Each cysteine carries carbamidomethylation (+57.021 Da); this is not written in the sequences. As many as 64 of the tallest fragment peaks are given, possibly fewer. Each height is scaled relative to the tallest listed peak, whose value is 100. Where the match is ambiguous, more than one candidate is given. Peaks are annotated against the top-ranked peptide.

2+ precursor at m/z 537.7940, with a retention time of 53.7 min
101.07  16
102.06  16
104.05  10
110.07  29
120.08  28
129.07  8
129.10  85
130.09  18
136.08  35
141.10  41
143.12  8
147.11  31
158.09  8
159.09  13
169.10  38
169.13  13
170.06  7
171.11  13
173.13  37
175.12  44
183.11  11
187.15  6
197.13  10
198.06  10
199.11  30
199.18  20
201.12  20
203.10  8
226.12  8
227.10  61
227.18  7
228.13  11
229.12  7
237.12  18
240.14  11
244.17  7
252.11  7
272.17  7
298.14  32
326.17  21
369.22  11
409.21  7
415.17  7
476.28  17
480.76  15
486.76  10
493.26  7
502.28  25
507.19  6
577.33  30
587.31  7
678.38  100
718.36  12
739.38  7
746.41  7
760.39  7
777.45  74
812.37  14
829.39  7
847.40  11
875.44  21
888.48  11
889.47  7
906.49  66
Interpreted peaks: y1 (175.12); y4 (476.28); y5 (577.33); y6 (678.38); y7 (777.45); y8 (906.49); y9 2+ (502.28); b2 (169.10); b3 (298.14); y1-NH3 (158.09); y8-H2O (888.48); y8-NH3 (889.47); a2 (141.10); internal PEV (326.17); immonium E (102.06)
Sequence: APEVTTTLSR (confident)
Mods: none
Elemental formula: C45H79N13O17
Cleavages seen: 7 of 9
Protein match: P-type domain-containing protein (DPMN_025947, A0A9D4LRZ4)
Location: 829-838
Precursor neutral mass: 1073.573 Da
Order not shown by the fragments: T7-S9

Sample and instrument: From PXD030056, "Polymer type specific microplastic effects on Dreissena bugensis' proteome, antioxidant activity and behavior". The specimen is from Dreissena rostriformis bugensis. Digest: trypsin. Spectra from Q Exactive HF-X.